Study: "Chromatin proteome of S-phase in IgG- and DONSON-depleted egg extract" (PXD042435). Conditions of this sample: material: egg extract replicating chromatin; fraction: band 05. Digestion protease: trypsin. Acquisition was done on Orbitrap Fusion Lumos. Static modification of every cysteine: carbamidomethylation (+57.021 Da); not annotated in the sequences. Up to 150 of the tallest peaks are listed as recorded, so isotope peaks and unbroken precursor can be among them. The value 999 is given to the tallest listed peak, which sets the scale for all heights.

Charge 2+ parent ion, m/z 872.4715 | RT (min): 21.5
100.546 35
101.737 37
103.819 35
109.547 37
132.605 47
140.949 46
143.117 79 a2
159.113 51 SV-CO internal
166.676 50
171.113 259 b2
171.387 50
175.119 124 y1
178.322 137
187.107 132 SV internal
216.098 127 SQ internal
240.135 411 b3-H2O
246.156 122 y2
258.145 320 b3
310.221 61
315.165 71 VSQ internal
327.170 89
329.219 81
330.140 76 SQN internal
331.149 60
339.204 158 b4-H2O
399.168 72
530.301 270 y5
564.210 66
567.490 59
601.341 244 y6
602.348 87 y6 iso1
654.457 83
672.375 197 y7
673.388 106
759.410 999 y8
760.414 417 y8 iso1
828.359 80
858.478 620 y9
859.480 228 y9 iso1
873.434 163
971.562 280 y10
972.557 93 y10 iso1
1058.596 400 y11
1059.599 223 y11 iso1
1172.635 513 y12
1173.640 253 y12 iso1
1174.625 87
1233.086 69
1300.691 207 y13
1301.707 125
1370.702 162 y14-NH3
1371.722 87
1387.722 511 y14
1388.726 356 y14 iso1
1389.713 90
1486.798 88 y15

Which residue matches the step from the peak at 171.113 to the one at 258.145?
gap=87.032; residue=serine (S); residue mass=87.032

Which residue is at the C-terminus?
Arginine, written R.

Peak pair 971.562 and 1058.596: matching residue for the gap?
The interval measures 87.034 and matches serine (S), residue mass 87.032.

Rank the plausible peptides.
VASVSQNSLVSAAGNIAR
Probability: 0.99
Alternatives: -

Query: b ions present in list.
b2 and b3.

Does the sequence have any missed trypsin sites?
None present.

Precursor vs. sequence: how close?
The deviation from the calculated m/z of 872.4710 is +0.5 ppm.